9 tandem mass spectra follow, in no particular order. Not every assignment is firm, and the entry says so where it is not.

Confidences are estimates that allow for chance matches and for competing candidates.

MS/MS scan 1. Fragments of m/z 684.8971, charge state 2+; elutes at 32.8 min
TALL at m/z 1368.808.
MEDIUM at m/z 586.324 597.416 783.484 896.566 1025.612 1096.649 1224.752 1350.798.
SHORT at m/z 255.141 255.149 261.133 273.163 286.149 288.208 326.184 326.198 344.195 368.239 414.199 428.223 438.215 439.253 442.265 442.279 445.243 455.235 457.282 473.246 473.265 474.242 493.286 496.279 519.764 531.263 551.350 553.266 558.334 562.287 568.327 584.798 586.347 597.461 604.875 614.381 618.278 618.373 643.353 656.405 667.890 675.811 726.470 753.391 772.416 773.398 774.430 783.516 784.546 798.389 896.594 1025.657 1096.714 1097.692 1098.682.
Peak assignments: y(2) +LR at 288.208 | y(5) +PVI at 597.416 | y(6) +E at 726.470 | y(7) +G at 783.484 | y(8) +L at 896.566 | y(9) +E at 1025.612 | y(10) +A at 1096.649 | y(11) +K at 1224.752 | y(12)^2 +S at 656.405 | b(3) +GSK at 273.163 | b(4) +A at 344.195 | b(5) +E at 473.246 | b(6) +L at 586.324 | b(7) +G at 643.353 | b(3)-18 at 255.149 | b(4)-18 at 326.184 | b(5)-18 at 455.235 | b(6)-18 at 568.327 | a(5) at 445.243 | a(6) at 558.334 | precursor at 1368.808
Best candidate: GSKAELGEPVILR
Conf.: confident, 99%

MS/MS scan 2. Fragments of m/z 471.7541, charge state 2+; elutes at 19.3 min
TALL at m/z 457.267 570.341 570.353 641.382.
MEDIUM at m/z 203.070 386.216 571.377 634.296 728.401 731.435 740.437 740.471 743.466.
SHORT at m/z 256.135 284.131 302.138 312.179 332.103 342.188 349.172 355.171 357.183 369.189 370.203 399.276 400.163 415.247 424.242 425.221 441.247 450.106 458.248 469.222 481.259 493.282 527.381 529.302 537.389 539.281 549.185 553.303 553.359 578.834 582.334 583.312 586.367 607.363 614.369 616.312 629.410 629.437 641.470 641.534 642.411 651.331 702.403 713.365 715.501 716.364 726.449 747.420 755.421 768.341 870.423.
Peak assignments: y(4) at 386.216 | y(6) +LA at 570.341 | y(7) +A at 641.382 | y(8) +V at 740.437 | b(2) +DS at 203.070 | b(3) +V at 302.138 | y(4)-17 at 369.189 | y(6)-17 at 553.303 | b(3)-18 at 284.131 | b(4)-18 at 355.171 | b(6)-18 at 539.281
Best candidate: DSVALAGGPR
Conf.: fairly confident, 90%

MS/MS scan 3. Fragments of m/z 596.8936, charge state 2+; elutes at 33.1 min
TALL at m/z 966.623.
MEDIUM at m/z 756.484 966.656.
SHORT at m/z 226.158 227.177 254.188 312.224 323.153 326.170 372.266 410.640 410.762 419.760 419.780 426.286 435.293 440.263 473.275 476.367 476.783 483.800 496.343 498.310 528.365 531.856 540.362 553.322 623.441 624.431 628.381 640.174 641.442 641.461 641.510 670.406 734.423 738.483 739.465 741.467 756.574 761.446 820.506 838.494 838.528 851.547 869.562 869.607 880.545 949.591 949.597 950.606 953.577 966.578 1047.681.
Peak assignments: y(3) +PKK at 372.266 | y(4) +R at 528.365 | y(5) +L at 641.442 | y(6) +D at 756.484 | y(7) +L at 869.562 | y(7)^2 at 435.293 | y(8) +P at 966.623 | y(8)^2 at 483.800 | y(9)^2 +L at 540.362 | b(2) +LL at 227.177 | y(5)-17 at 624.431 | y(6)-17 at 739.465 | y(7)-18 at 851.547 | y(7)-18^2 at 426.286 | y(8)-17 at 949.591 | internal PK at 226.158 | internal PLD at 326.170 | internal LDLR at 498.310
Best candidate: LLPLDLRPKK
Conf.: confident, 99%

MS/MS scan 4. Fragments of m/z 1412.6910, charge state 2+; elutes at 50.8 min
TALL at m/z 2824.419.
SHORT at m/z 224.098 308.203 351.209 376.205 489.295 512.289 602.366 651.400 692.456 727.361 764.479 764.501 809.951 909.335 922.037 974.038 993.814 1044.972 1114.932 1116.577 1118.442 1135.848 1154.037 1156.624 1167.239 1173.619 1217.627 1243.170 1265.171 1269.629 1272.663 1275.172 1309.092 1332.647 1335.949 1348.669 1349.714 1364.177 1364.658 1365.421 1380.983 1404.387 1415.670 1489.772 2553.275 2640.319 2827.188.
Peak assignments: y(3) +SNR at 376.205 | y(5) +LI at 602.366 | y(10) at 1116.577 | y(11) +T at 1217.627 | y(12) +D at 1332.647 | y(23) at 2553.275 | y(24) +S at 2640.319 | b(11) at 1173.619 | b(4)-18 at 351.209 | precursor at 2824.419
Best candidate: IASPPIIASC(cam)YYGVDTPSSNELISNR
Conf.: tentative, 60%

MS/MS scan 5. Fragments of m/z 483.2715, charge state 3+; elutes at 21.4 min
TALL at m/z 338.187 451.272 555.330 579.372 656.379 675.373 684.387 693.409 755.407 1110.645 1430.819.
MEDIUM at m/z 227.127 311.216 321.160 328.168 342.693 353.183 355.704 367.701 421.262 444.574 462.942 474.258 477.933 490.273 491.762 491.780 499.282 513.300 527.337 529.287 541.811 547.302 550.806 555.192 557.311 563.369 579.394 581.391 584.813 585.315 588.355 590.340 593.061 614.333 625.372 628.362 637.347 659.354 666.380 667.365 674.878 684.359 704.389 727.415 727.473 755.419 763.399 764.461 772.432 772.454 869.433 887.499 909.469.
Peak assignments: y(2) +YR at 338.187 | y(3) +L at 451.272 | y(4) +K at 579.372 | y(5) +N at 693.409 | y(6) +A at 764.461 | y(11)^2 at 674.878 | b(5) at 555.330 | b(6) +E at 684.359 | b(6)^2 at 342.693 | b(7) +A at 755.407 | b(8) +N at 869.433 | b(9)^2 +K at 499.282 | b(10) +L at 1110.645 | b(11)^2 +Y at 637.347 | y(2)-17 at 321.160 | b(9)-18^2 at 490.273 | b(10)-17^2 at 547.302 | b(11)-18^2 at 628.362 | a(5) at 527.337 | a(6) at 656.379 | a(7) at 727.415 | y(11)^2 M+1 at 675.373
Best candidate: VGRLEEANKLYR
Conf.: confident, 99%

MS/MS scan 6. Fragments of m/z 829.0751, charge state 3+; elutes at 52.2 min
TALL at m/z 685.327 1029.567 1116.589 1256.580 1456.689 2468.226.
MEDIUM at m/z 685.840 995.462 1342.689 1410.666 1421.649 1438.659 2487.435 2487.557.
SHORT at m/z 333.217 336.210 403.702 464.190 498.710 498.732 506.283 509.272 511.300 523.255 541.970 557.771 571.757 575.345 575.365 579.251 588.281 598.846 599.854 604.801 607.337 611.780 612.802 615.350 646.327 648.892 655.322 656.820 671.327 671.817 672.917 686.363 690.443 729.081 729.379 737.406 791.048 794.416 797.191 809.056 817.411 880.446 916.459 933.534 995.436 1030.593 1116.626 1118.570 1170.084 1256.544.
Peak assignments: y(3) +SVK at 333.217 | y(5) +IE at 575.345 | y(9) at 1029.567 | y(10) +S at 1116.589 | y(11)^2 +I at 615.350 | b(3) +VHV at 336.210 | b(6) +DGV at 607.337 | b(10) at 995.436 | b(11)^2 +F at 571.757 | b(12) +N at 1256.544 | b(13)^2 +I at 685.327 | b(14) +S at 1456.689 | b(22)^2 at 1170.084 | y(9)-18^2 at 506.283 | y(14)-18^2 at 794.416 | b(7)-18 at 646.327 | b(14)-18 at 1438.659
Best candidate: VHVDGVGESDFNISPDEIIESVK
Conf.: fairly confident, 90%

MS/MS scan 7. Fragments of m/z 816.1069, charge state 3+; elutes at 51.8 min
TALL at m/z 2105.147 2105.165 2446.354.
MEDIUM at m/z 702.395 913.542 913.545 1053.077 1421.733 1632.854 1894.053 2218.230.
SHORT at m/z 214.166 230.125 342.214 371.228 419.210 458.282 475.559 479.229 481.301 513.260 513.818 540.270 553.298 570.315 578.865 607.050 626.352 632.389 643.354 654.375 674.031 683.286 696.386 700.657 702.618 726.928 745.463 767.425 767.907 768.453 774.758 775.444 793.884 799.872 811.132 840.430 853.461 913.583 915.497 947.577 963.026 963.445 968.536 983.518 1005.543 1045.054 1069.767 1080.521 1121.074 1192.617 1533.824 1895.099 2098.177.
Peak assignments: y(8) at 913.542 | y(9)^2 +I at 513.818 | y(16) at 1894.053 | y(18) +PN at 2105.147 | y(18)^2 at 1053.077 | y(19) +L at 2218.230 | b(5) at 553.298 | y(3)-18 at 371.228 | precursor at 2446.354
Best candidate: DLLPNPPKTWEEIPALDKELK
Conf.: fairly confident, 90%

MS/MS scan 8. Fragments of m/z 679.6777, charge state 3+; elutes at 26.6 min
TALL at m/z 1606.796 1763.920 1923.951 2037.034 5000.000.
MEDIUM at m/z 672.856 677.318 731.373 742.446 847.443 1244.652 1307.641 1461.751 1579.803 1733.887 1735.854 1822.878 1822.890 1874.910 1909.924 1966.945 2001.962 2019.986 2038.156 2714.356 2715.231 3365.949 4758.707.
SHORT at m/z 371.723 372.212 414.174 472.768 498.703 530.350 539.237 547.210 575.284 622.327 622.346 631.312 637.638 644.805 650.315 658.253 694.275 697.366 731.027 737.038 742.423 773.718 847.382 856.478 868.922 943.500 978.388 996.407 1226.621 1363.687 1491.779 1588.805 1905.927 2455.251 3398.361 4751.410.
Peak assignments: y(5) at 575.284 | y(7) +GV at 731.373 | y(12)^2 at 697.366 | y(14) +AD at 1579.803 | y(16) +AL at 1763.920 | y(17) +C(cam) at 1923.951 | b(12) at 1363.687 | b(16) at 1733.887 | y(17)-18 at 1905.927 | precursor at 2037.034
Best candidate: IC(cam)ALADKYDQKGVGVDER
Conf.: fairly confident, 90%

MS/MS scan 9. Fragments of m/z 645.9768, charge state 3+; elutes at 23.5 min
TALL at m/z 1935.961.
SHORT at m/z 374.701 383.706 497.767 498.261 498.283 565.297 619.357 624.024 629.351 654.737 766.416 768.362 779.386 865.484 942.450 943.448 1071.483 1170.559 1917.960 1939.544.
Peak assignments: y(5) at 619.357 | y(6) +C(cam) at 779.386 | y(7) +Y at 942.450 | y(8) +E at 1071.483 | y(9) +V at 1170.559 | b(6) at 629.351 | b(7) +H at 766.416 | b(7)^2 at 383.706 | b(8) +V at 865.484 | b(9)^2 +E at 497.767 | b(7)-18^2 at 374.701 | precursor at 1935.961
Best candidate: RNASVTHVEYC(cam)TTLER
Conf.: fairly confident, 90%

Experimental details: Origin (species): Arabidopsis thaliana. Sample details: material: seedlings; time: 10 days; extract: anti-GFP immunoprecipitation. Enzymatic digestion was performed using trypsin. How were the spectra acquired? On timsTOF Pro, using CID.